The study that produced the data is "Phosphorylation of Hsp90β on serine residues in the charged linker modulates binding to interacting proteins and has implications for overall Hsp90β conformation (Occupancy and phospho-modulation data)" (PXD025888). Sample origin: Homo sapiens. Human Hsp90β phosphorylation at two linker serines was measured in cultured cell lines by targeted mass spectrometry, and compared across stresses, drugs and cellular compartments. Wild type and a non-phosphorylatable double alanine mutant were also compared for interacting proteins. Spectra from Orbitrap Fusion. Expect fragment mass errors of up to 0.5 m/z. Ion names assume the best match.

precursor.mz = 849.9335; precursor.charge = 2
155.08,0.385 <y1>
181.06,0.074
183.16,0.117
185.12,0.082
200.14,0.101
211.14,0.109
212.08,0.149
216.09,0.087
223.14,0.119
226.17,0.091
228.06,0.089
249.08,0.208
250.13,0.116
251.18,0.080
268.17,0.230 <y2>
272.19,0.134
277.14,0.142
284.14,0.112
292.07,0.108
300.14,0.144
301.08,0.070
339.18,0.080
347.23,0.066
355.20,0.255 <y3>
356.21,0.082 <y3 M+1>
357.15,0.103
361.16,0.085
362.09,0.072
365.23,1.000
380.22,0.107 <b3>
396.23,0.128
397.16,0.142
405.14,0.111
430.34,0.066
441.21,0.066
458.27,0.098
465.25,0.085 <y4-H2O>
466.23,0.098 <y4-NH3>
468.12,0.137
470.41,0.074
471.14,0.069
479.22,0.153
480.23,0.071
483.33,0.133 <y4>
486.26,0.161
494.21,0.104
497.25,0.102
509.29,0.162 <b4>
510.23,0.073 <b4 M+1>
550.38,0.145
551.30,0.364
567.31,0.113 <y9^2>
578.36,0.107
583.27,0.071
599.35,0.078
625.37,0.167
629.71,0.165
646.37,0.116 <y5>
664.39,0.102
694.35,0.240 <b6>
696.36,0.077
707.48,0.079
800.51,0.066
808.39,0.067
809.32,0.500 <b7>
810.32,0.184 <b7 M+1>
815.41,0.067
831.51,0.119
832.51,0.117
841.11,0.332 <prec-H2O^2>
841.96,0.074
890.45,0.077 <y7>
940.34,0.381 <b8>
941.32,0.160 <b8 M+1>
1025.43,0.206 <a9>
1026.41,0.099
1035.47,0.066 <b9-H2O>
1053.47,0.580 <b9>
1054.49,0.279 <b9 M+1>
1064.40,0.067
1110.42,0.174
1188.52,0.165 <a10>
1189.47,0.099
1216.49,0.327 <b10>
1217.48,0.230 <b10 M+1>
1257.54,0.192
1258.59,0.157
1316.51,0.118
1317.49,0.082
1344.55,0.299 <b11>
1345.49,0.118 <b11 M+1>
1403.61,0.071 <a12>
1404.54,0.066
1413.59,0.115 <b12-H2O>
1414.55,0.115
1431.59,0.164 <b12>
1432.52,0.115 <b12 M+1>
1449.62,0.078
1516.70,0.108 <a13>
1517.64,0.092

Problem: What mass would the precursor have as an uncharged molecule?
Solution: It comes to 1697.852 Da, via (m/z − 1.00728) × 2.

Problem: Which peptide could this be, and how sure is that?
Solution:
#1 R(+10)NVEGQDMLYQSLK(+8) | 0.99